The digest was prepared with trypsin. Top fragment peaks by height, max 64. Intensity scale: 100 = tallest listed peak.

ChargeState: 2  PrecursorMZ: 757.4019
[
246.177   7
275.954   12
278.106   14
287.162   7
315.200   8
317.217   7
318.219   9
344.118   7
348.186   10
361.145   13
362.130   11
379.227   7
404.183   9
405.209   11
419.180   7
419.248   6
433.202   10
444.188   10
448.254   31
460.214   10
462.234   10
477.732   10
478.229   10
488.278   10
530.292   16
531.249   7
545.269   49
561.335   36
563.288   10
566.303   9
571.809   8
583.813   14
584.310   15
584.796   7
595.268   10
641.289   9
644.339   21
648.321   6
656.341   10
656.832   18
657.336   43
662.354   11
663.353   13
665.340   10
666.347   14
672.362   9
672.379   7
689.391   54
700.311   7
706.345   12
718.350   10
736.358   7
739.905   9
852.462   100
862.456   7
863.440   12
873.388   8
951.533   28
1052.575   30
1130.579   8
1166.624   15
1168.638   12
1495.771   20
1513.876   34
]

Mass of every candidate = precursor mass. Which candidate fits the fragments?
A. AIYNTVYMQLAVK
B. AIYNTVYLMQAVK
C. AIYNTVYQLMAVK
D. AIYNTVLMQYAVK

AIYNTVYQLMAVK, listed as C. Matched b and y fragment ions: 13 for A, 13 for B, 15 for C and 12 for D.

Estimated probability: 0.99
Fragment annotation:
y2	246.177
y3	317.217
b3	348.186
internal-YQL	405.209
y4	448.254
b4	462.234
internal-YNTV	478.229
b5-H2O	545.269
y5	561.335
b5	563.288
y10++	583.813
y10++ M+1	584.310
b6-H2O	644.339
y11-H2O++	656.341
y11-NH3++	656.832
b6	662.354
y11++	665.340
y6-NH3	672.379
y6	689.391
y7	852.462
y8	951.533
y9	1052.575
y10	1166.624